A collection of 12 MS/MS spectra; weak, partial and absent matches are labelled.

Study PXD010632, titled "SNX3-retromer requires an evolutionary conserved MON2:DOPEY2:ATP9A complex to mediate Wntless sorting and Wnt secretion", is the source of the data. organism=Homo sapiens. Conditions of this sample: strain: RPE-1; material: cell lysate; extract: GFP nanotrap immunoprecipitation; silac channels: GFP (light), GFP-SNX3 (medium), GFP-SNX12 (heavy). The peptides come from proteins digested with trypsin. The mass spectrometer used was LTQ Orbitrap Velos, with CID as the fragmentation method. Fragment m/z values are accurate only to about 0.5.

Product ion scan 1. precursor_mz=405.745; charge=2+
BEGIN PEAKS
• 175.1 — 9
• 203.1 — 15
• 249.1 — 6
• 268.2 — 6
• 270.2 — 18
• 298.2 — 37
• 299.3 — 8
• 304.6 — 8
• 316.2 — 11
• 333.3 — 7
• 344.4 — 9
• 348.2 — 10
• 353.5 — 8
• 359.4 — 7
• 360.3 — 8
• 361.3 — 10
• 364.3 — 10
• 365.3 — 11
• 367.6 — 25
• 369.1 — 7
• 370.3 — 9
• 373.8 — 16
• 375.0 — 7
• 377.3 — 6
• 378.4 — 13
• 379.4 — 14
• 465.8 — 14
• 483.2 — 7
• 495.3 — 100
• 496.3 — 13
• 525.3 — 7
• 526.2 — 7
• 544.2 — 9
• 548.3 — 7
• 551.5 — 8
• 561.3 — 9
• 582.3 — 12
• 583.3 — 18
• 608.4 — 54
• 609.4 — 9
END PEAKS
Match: DSLINLK(+8) [0.98]
What each peak is: a2 at 175.1, b2 at 203.1, y2 at 268.2, b3-H2O at 298.2, b3 at 316.2, y6^2+ at 348.2, y3-H2O at 364.3, y3-NH3 at 365.3, y4 at 495.3, y4 13C at 496.3, b5-H2O at 525.3, y5 at 608.4, y5 13C at 609.4

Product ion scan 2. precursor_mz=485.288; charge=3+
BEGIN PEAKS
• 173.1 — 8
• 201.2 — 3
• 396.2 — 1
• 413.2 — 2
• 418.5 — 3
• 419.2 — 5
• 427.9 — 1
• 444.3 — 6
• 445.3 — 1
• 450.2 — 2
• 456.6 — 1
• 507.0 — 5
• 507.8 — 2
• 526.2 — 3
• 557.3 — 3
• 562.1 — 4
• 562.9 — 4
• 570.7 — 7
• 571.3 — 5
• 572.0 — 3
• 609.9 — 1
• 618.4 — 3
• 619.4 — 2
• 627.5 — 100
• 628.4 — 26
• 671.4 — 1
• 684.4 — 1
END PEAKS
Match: SIIQSAQQDSIK(+4)K(+4) [0.80]
What each peak is: a2 at 173.1, b2 at 201.2, y9^2+ at 507.0, y11-H2O^2+ at 618.4, y11^2+ at 627.5

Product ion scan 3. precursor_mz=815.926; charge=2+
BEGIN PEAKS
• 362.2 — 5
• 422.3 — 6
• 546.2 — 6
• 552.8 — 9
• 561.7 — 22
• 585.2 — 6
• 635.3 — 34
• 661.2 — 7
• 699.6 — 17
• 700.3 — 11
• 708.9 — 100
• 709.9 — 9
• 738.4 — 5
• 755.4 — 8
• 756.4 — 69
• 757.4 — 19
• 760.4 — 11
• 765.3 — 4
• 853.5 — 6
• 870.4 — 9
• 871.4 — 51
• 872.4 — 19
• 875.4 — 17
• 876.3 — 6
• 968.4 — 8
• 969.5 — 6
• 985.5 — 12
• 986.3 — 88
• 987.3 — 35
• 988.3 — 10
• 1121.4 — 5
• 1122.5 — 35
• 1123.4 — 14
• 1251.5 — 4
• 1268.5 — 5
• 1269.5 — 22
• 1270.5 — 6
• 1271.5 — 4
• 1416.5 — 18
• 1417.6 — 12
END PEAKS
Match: TIFFK(+8)DDGNYK(+8)TR(+10) [0.99]
What each peak is: b3 at 362.2, y3 at 422.3, y9-H2O^2+ at 552.8, y9^2+ at 561.7, y4 at 585.2, y10^2+ at 635.3, y11^2+ at 708.9, y6-H2O at 738.4, y6 at 756.4, y6 13C at 757.4, b6 at 760.4, y12^2+ at 765.3, y7-H2O at 853.5, y7 at 871.4, y7 13C at 872.4, b7 at 875.4, b7 13C at 876.3, y8-H2O at 968.4, y8 at 986.3, y8 13C at 987.3, y9 at 1122.5, y9 13C at 1123.4, y10-H2O at 1251.5, y10 at 1269.5, y10 13C at 1270.5, y11 at 1416.5, y11 13C at 1417.6

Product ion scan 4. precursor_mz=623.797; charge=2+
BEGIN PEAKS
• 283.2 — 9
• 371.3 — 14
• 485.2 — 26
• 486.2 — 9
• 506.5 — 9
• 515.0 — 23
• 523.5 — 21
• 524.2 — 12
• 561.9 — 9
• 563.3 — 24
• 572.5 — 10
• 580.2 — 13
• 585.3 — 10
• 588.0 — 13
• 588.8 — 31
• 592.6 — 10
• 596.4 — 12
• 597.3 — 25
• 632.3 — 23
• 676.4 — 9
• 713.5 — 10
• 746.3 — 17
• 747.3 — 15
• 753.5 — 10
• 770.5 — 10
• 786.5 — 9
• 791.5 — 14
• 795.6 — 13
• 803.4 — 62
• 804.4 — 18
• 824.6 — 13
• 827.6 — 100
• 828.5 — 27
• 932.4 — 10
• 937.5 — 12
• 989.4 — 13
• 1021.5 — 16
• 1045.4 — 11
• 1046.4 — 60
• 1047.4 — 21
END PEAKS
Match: SLGGEGNFNWR(+10) [0.99]
What each peak is: y2 at 371.3, y3 at 485.2, y3 13C at 486.2, b7-H2O at 597.3, y4 at 632.3, y5 at 746.3, y6 at 803.4, y6 13C at 804.4, y7 at 932.4, y8 at 989.4, b10-NH3 at 1045.4, y9 at 1046.4, y9 13C at 1047.4

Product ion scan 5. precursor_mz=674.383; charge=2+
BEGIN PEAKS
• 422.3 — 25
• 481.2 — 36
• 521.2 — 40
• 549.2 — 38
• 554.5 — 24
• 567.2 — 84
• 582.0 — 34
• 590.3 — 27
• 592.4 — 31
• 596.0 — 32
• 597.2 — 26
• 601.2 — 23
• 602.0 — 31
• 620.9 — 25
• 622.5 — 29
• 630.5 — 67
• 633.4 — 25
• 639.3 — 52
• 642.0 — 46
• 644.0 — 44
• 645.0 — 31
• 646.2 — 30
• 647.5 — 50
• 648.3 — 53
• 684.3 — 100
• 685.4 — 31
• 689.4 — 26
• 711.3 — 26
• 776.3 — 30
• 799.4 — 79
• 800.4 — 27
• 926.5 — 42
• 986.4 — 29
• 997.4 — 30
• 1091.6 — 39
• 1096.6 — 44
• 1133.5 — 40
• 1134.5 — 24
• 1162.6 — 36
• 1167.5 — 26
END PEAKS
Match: APAFR(+6)DYVAVAR(+6) [0.99]
What each peak is: y4 at 422.3, y8^2+ at 481.2, y5 at 521.2, b5 at 549.2, y10^2+ at 590.3, y11^2+ at 639.3, y6 at 684.3, y6 13C at 685.4, y7 at 799.4, y7 13C at 800.4, b8 at 926.5, b9 at 997.4, b10 at 1096.6, b11 at 1167.5

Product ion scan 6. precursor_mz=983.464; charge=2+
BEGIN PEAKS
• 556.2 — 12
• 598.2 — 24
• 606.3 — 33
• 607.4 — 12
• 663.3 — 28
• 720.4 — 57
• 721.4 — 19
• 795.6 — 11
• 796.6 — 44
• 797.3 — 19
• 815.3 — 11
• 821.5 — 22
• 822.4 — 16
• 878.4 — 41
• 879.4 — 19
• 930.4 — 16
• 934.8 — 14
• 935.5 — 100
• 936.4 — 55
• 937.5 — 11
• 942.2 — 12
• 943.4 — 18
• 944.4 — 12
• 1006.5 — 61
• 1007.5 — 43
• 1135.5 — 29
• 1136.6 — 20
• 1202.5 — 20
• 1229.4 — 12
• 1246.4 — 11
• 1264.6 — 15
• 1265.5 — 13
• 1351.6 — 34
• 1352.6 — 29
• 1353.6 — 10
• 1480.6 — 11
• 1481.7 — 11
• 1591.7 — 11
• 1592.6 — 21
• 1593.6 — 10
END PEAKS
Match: QAASQESEEAGGTGGPPAGVR(+10) [0.99]
What each peak is: b6-NH3 at 598.2, y6 at 606.3, y6 13C at 607.4, y7 at 663.3, y8 at 720.4, y8 13C at 721.4, y9 at 821.5, y10 at 878.4, y10 13C at 879.4, y11 at 935.5, y11 13C at 936.4, b9-H2O at 942.2, b9-NH3 at 943.4, b9-NH3 13C at 944.4, y12 at 1006.5, y12 13C at 1007.5, y13 at 1135.5, y13 13C at 1136.6, b13-NH3 at 1229.4, b13 at 1246.4, y14 at 1264.6, y14 13C at 1265.5, y15 at 1351.6, y15 13C at 1352.6, y16 at 1480.6, y16 13C at 1481.7, y17-NH3 at 1591.7

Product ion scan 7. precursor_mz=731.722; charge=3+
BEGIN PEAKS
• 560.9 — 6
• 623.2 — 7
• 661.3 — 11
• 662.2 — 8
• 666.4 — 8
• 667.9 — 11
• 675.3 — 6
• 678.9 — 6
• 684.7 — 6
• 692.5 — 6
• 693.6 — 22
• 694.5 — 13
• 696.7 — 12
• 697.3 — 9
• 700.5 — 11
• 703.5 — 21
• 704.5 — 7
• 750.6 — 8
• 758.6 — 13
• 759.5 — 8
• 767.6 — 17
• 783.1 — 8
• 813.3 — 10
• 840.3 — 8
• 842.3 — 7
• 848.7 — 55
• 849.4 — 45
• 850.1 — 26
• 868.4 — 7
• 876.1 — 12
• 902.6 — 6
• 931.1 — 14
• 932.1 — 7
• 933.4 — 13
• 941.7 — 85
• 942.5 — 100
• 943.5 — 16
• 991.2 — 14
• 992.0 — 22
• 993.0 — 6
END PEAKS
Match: NPVWYQALTHGLNEEQR(+6)K(+4) [0.90]
What each peak is: y9^2+ at 560.9, y11^2+ at 667.9, y12^2+ at 703.5, y13^2+ at 767.6, y6 at 813.3, b7-NH3 at 842.3, y14^2+ at 848.7, y16^2+ at 992.0

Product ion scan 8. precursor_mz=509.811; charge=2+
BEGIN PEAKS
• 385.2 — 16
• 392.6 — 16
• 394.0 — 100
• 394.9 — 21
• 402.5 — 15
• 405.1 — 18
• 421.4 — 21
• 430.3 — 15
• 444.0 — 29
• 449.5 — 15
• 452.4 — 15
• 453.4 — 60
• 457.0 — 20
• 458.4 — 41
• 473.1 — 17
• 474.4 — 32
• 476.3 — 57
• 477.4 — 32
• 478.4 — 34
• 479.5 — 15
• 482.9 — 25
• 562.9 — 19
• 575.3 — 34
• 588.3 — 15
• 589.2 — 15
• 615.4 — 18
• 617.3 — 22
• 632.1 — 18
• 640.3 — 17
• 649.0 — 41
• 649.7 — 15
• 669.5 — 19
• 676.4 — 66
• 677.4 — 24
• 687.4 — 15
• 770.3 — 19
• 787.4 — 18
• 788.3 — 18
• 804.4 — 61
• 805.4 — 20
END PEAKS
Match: LTQTVAHLK(+8) [0.99]
What each peak is: y3 at 405.1, y8^2+ at 453.4, y4 at 476.3, y5 at 575.3, y6 at 676.4, y6 13C at 677.4, y7-NH3 at 787.4, y7 at 804.4, y7 13C at 805.4

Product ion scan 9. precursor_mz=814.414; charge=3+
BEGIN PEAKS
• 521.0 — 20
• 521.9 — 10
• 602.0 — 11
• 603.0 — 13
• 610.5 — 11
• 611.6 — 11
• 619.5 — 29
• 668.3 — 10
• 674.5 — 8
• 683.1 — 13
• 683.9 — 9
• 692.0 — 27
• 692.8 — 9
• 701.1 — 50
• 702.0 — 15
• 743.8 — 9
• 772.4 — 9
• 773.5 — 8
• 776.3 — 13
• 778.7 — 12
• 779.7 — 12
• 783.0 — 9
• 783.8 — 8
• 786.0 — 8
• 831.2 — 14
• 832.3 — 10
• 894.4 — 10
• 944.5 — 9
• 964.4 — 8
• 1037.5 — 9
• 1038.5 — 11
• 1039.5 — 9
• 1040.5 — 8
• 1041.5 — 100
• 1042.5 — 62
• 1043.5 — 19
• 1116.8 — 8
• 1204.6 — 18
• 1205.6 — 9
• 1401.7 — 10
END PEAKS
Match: AQQIHSQTSQQYPLYDLDLGK(+8) [0.90]
What each peak is: y10^2+ at 603.0, b11-H2O^2+ at 610.5, b11^2+ at 619.5, y6 at 668.3, b12^2+ at 701.1, b7-NH3 at 776.3, b8 at 894.4, y8 at 944.5, b9-NH3 at 964.4, y9 at 1041.5, y9 13C at 1042.5, y10 at 1204.6, y10 13C at 1205.6

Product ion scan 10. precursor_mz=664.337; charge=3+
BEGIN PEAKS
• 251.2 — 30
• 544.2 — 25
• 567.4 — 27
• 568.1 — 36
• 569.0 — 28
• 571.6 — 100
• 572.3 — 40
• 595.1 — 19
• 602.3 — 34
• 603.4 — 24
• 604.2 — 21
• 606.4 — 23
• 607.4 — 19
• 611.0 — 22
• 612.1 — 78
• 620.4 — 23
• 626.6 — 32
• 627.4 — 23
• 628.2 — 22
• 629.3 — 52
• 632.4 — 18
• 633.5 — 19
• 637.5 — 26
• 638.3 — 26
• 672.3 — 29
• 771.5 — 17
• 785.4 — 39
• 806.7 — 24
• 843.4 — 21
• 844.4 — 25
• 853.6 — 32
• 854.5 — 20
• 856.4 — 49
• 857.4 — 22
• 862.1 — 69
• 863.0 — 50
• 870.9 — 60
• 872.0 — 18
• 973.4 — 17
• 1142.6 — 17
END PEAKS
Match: LHQAK(+8)EQYEALQEETR(+10) [0.99]
What each peak is: b2 at 251.2, y4 at 544.2, b9^2+ at 568.1, y15^3+ at 626.6, y5 at 672.3, y12^2+ at 771.5, y6 at 785.4, y13^2+ at 806.7, b7 at 843.4, b14-H2O^2+ at 844.4, b14^2+ at 853.6, y7 at 856.4, y7 13C at 857.4, y14^2+ at 870.9

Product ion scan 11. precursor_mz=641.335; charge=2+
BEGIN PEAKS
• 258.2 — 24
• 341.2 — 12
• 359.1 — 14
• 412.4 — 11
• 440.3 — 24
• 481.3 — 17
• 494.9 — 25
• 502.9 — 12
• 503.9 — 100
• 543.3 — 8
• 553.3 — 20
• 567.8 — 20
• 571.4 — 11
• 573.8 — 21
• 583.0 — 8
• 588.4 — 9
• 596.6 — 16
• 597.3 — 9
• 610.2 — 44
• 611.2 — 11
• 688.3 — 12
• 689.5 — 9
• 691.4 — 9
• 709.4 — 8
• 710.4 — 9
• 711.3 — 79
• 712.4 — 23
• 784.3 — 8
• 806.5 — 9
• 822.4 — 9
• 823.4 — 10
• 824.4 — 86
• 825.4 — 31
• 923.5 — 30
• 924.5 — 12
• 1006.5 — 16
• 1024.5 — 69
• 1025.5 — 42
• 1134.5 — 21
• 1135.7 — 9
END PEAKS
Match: AWTVLTEYYK(+8) [0.99]
What each peak is: b2 at 258.2, b3-H2O at 341.2, b3 at 359.1, b4-H2O at 440.3, y3 at 481.3, y8-H2O^2+ at 503.9, a5 at 543.3, b5-H2O at 553.3, b5 at 571.4, y4 at 610.2, y4 13C at 611.2, y5 at 711.3, y5 13C at 712.4, y6 at 824.4, y6 13C at 825.4, y7 at 923.5, y7 13C at 924.5, y8-H2O at 1006.5, y8 at 1024.5, y8 13C at 1025.5

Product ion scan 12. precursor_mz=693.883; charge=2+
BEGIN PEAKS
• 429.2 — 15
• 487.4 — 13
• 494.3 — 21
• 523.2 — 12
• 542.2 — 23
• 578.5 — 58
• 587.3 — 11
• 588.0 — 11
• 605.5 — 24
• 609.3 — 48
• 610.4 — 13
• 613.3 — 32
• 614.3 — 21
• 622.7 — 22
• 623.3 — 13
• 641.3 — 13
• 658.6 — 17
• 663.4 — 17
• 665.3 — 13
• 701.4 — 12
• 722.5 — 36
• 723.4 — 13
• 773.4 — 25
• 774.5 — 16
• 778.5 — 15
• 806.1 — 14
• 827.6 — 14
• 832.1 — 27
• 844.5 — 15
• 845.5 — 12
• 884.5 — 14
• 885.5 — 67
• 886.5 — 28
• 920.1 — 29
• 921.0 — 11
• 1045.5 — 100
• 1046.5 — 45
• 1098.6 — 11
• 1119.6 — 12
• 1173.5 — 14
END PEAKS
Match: AAAQC(cam)YIDLIIK(+8) [0.99]
What each peak is: y4 at 494.3, y8^2+ at 523.2, y9-H2O^2+ at 578.5, y9^2+ at 587.3, y5 at 609.3, y5 13C at 610.4, y11^2+ at 658.6, b6 at 665.3, y6 at 722.5, y6 13C at 723.4, y7 at 885.5, y7 13C at 886.5, y8 at 1045.5, y8 13C at 1046.5, b10 at 1119.6, y9 at 1173.5